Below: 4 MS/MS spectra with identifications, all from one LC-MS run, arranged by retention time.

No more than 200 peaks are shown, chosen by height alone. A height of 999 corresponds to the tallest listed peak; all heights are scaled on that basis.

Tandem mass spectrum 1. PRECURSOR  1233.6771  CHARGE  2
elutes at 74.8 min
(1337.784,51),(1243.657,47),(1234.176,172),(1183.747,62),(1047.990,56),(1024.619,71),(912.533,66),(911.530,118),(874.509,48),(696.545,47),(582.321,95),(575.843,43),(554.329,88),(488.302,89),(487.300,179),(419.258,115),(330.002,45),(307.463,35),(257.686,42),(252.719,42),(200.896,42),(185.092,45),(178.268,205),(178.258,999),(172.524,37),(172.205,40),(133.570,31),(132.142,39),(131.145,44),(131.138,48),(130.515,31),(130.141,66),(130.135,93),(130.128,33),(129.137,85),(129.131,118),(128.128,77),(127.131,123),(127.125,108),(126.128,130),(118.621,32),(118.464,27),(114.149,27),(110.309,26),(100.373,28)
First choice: (+304.21)-NYPEGHQAAAVLPVLDLAQR
Conf.: 0.90
Competing matches: none
Precursor error: +1.8 ppm
Cleavages seen: 5 of 19
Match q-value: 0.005
Protein: NADH dehydrogenase [ubiquinone] flavoprotein 2, mitochondrial (Ndufv2, Q9D6J6)
Residues: 68-87
Species: Mus musculus
Observed mass: 2465.340 Da
Order not shown by the fragments: P3-V11, P13-D16, L17-R20
Marked peaks:
* 126.128 = reporter
* 127.125 = reporter
* 127.131 = reporter
* 128.128 = reporter
* 129.131 = reporter
* 129.137 = reporter
* 130.128 = reporter
* 130.135 = reporter
* 130.141 = reporter
* 131.138 = reporter
* 131.145 = reporter
* 132.142 = reporter
* 419.258 = b1
* 487.300 = y4
* 488.302 = y4 iso1
* 554.329 = a2
* 582.321 = b2
* 911.530 = y8
* 912.533 = y8 iso1
* 1024.619 = y9

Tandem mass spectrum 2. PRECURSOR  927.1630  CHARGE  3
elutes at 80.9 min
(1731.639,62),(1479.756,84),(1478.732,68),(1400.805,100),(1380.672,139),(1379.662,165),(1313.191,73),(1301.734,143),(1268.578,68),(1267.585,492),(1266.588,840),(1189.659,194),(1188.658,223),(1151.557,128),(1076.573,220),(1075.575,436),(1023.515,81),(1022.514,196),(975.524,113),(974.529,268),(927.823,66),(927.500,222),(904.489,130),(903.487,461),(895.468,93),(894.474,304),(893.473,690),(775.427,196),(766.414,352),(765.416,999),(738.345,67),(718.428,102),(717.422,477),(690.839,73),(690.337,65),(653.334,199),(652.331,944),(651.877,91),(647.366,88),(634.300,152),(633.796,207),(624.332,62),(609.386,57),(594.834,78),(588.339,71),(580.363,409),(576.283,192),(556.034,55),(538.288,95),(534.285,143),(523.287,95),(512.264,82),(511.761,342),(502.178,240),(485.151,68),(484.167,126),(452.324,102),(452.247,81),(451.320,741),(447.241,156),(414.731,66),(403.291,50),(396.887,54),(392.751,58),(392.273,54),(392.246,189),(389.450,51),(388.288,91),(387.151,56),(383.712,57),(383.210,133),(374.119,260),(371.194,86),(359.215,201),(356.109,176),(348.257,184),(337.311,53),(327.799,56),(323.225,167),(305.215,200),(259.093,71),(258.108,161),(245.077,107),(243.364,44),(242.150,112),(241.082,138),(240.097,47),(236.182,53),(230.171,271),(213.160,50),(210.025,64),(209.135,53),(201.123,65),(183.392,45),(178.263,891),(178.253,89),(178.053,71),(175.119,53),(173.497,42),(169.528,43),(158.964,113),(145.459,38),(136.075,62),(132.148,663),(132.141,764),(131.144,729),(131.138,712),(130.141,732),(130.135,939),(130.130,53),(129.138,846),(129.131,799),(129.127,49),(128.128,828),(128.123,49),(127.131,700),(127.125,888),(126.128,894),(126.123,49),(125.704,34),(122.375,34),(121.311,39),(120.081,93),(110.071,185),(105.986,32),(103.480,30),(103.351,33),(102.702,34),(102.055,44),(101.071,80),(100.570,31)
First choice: (+304.21)-SMEIQEEDIVLLTAGEHEK(+304.21)
Conf.: 0.99
Competing matches: none
Precursor error: +2.3 ppm
Cleavages seen: 17 of 18
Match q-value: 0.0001
Protein: Aspartate--tRNA ligase, mitochondrial (Dars2, Q8BIP0)
Residues: 428-446
Species: Mus musculus
Observed mass: 2778.467 Da
Order not shown by the fragments: G15-E16
Marked peaks:
* 101.071 = imm(Q)
* 102.055 = imm(E)
* 110.071 = imm(H)
* 126.123 = reporter
* 126.128 = reporter
* 127.125 = reporter
* 127.131 = reporter
* 128.123 = reporter
* 128.128 = reporter
* 129.127 = reporter
* 129.131 = reporter
* 129.138 = reporter
* 130.130 = reporter
* 130.135 = reporter
* 130.141 = reporter
* 131.138 = reporter
* 131.144 = reporter
* 132.141 = reporter
* 132.148 = reporter
* 213.160 = internal-IV
* 240.097 = internal-QE-H2O
* 241.082 = internal-EE-H2O
* 242.150 = internal-IQ
* 245.077 = internal-ED
* 258.108 = internal-QE
* 259.093 = internal-EE
* 305.215 = intact tag
* 356.109 = internal-EED-H2O
* 359.215 = y3^2+
* 371.194 = internal-EIQ
* 374.119 = internal-EED
* 387.151 = internal-QEE
* 392.246 = b1
* 414.731 = y4-H2O^2+
* 451.320 = y1
* 452.247 = y5^2+
* 452.324 = y1 iso1
* 502.178 = internal-QEED
* 523.287 = b2
* 538.288 = y7^2+
* 580.363 = y2
* 594.834 = y8^2+
* 624.332 = a3
* 652.331 = b3
* 653.334 = b3 iso1
* 717.422 = y3
* 718.428 = y3 iso1
* 765.416 = b4
* 766.414 = b4 iso1
* 893.473 = b5
* 894.474 = b5 iso1
* 903.487 = y5
* 904.489 = y5 iso1
* 974.529 = y6
* 975.524 = y6 iso1
* 1022.514 = b6
* 1023.515 = b6 iso1
* 1075.575 = y7
* 1076.573 = y7 iso1
* 1151.557 = b7
* 1188.658 = y8
* 1189.659 = y8 iso1
* 1266.588 = b8
* 1267.585 = b8 iso1
* 1268.578 = b8 iso2
* 1301.734 = y9
* 1379.662 = b9
* 1380.672 = b9 iso1
* 1400.805 = y10
* 1478.732 = b10

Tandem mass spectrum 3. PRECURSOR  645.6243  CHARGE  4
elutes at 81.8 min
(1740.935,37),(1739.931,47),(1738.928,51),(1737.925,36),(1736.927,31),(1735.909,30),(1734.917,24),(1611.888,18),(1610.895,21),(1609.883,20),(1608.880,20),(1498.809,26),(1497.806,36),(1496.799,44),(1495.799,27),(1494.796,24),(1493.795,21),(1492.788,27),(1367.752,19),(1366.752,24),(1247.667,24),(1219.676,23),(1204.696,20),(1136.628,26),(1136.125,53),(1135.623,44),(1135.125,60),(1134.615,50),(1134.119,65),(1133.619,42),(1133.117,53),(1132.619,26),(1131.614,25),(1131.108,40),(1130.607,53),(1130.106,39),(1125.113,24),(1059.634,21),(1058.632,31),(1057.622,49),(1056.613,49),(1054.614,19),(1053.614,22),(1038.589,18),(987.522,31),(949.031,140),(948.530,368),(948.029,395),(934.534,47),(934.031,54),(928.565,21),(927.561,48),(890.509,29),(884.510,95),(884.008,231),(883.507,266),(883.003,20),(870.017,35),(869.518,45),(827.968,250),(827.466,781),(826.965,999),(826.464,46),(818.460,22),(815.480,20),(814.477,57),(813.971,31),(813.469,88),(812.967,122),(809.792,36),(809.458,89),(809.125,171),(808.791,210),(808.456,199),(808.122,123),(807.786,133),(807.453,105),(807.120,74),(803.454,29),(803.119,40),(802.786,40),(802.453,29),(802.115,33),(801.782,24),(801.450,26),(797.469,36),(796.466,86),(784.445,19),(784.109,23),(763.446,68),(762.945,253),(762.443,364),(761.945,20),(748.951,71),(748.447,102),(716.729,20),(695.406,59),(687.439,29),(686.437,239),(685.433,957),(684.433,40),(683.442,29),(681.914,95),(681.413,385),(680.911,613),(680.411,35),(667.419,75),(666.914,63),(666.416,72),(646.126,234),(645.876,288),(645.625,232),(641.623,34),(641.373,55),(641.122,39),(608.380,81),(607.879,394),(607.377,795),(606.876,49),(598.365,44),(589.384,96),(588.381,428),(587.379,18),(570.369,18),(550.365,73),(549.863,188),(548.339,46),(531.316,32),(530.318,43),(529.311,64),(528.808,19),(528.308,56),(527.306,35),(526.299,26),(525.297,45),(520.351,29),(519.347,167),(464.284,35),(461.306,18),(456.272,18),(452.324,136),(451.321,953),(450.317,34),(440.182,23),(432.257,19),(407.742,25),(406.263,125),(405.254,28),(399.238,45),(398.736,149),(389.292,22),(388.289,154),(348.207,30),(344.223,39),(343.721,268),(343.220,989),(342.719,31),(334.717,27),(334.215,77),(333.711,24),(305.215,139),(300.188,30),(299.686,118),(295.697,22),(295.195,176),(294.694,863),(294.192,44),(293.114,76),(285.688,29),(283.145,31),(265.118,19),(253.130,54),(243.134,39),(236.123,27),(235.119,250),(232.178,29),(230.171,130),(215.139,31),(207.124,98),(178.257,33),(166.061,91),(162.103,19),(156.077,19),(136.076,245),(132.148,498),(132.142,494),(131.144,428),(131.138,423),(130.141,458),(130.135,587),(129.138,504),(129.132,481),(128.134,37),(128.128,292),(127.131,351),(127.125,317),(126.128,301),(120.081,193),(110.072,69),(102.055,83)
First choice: (+304.21)-TIFK(+304.21)DFYELEPHK(+304.21)
Conf.: 0.99
Competing matches: none
Precursor error: +2.5 ppm
Cleavages seen: 12 of 12
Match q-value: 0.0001
Observed mass: 2578.468 Da
Order not shown by the fragments: none
Marked peaks:
* 102.055 = imm(E)
* 110.072 = imm(H)
* 120.081 = imm(F)
* 126.128 = reporter
* 127.125 = reporter
* 127.131 = reporter
* 128.128 = reporter
* 128.134 = reporter
* 129.132 = reporter
* 129.138 = reporter
* 130.135 = reporter
* 130.141 = reporter
* 131.138 = reporter
* 131.144 = reporter
* 132.142 = reporter
* 132.148 = reporter
* 136.076 = imm(Y)
* 207.124 = internal-PH-CO
* 215.139 = internal-EL-CO
* 235.119 = internal-PH
* 236.123 = internal-PH iso1
* 243.134 = internal-EL
* 265.118 = internal-YE-CO
* 293.114 = internal-YE
* 294.694 = y2^2+
* 295.195 = y2^2+ iso1
* 295.697 = y2^2+ iso2
* 305.215 = intact tag
* 343.220 = y3^2+
* 343.721 = y3^2+ iso1
* 344.223 = y3^2+ iso2
* 398.736 = y4-H2O^2+
* 399.238 = y4-H2O^2+ iso1
* 406.263 = b1
* 407.742 = y4^2+
* 440.182 = internal-FYE
* 451.321 = y1
* 452.324 = y1 iso1
* 464.284 = y5^2+
* 519.347 = b2
* 520.351 = b2 iso1
* 548.339 = internal-K(+304.21)D
* 549.863 = b4^2+
* 550.365 = b4^2+ iso1
* 570.369 = y2-H2O
* 588.381 = y2
* 589.384 = y2 iso1
* 598.365 = b5-H2O^2+
* 607.377 = b5^2+
* 607.879 = b5^2+ iso1
* 608.380 = b5^2+ iso2
* 641.122 = precursor-H2O^4+
* 641.373 = precursor-NH3^4+
* 641.623 = precursor-NH3^4+ iso1
* 645.625 = precursor^4+
* 645.876 = precursor^4+ iso1
* 646.126 = precursor^4+ iso2
* 666.416 = b3
* 667.419 = y3-H2O
* 680.911 = b6^2+
* 681.413 = b6^2+ iso1
* 681.914 = b6^2+ iso2
* 685.433 = y3
* 686.437 = y3 iso1
* 687.439 = y3 iso2
* 695.406 = internal-FK(+304.21)D
* 762.443 = b7^2+
* 762.945 = b7^2+ iso1
* 763.446 = b7^2+ iso2
* 796.466 = y4-H2O
* 797.469 = y4-H2O iso1
* 826.965 = b8^2+
* 827.466 = b8^2+ iso1
* 827.968 = b8^2+ iso2
* 883.507 = b9^2+
* 884.008 = b9^2+ iso1
* 884.510 = b9^2+ iso2
* 927.561 = y5
* 928.565 = y5 iso1
* 948.029 = b10^2+
* 948.530 = b10^2+ iso1
* 949.031 = b10^2+ iso2
* 1038.589 = y6-H2O
* 1056.613 = y6
* 1057.622 = y6 iso1
* 1058.632 = y6 iso2
* 1059.634 = y6 iso3
* 1219.676 = y7

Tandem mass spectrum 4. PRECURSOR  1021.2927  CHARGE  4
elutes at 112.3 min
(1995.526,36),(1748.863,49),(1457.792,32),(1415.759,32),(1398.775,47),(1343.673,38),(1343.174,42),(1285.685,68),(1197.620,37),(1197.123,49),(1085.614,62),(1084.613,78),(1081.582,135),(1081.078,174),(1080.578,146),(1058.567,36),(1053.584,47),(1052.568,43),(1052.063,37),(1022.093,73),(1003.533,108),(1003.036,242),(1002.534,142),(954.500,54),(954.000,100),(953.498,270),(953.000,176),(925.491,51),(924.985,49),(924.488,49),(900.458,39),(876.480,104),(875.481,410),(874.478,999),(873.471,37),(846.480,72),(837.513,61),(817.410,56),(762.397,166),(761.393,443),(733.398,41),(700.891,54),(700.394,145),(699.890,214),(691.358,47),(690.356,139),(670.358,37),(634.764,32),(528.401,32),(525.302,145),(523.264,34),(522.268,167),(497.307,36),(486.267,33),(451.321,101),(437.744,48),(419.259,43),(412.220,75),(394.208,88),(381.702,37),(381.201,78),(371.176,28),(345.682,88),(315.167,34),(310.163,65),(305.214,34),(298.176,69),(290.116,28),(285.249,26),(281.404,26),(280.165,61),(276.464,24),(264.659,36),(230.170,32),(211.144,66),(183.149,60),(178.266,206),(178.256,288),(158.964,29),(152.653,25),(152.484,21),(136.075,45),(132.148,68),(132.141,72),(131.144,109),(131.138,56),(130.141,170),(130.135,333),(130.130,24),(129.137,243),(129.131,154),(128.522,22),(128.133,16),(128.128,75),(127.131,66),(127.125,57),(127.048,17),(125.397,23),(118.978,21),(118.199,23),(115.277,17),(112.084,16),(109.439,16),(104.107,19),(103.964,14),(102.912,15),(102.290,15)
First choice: (+304.21)-GC(+57.02)PAALPLSNLYETMGVVGSTTTQLYTDRTEK(+304.21)
Conf.: 0.90
Competing matches: none
Precursor error: +10.3 ppm
Cleavages seen: 16 of 31
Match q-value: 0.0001
Protein: Transforming growth factor-beta-induced protein ig-h3 (Tgfbi, P82198)
Residues: 96-127
Species: Mus musculus
Observed mass: 4081.142 Da
Order not shown by the fragments: G1-C2, P3-A4, P7-L8, S9-N10, Y12-M15, S20-T23, Q24-Y26, T27-D28, R29-E31
Marked peaks:
* 127.125 = reporter
* 127.131 = reporter
* 128.128 = reporter
* 128.133 = reporter
* 129.131 = reporter
* 129.137 = reporter
* 130.130 = reporter
* 130.135 = reporter
* 130.141 = reporter
* 131.138 = reporter
* 131.144 = reporter
* 132.141 = reporter
* 132.148 = reporter
* 136.075 = imm(Y)
* 183.149 = internal-LP-CO
* 211.144 = internal-LP
* 280.165 = internal-PLS-H2O
* 290.116 = internal-TMG
* 298.176 = internal-PLS
* 305.214 = intact tag
* 315.167 = internal-LSN
* 412.220 = internal-PLSN
* 419.259 = y4^2+
* 451.321 = y1
* 522.268 = b2
* 525.302 = internal-PLSNL
* 690.356 = b4
* 691.358 = b4 iso1
* 733.398 = a5
* 761.393 = b5
* 762.397 = b5 iso1
* 837.513 = y4
* 846.480 = a6
* 874.478 = b6
* 875.481 = b6 iso1
* 876.480 = b6 iso2
* 924.488 = y13^2+
* 924.985 = y13^2+ iso1
* 925.491 = y13^2+ iso2
* 953.000 = y14^2+
* 953.498 = y14^2+ iso1
* 954.000 = y14^2+ iso2
* 954.500 = y14^2+ iso3
* 1002.534 = y15^2+
* 1003.036 = y15^2+ iso1
* 1003.533 = y15^2+ iso2
* 1052.063 = y16^2+
* 1052.568 = y16^2+ iso1
* 1053.584 = y6
* 1080.578 = y17^2+
* 1081.078 = y17^2+ iso1
* 1081.582 = y17^2+ iso2
* 1084.613 = b8
* 1085.614 = b8 iso1
* 1285.685 = b10
* 1398.775 = b11
* 1457.792 = y9

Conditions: Material from Mus musculus was analysed. Recorded for this sample: material: heart. The protein sample was treated with trypsin for digestion. Which instrument and fragmentation? Orbitrap Fusion Lumos and HCD.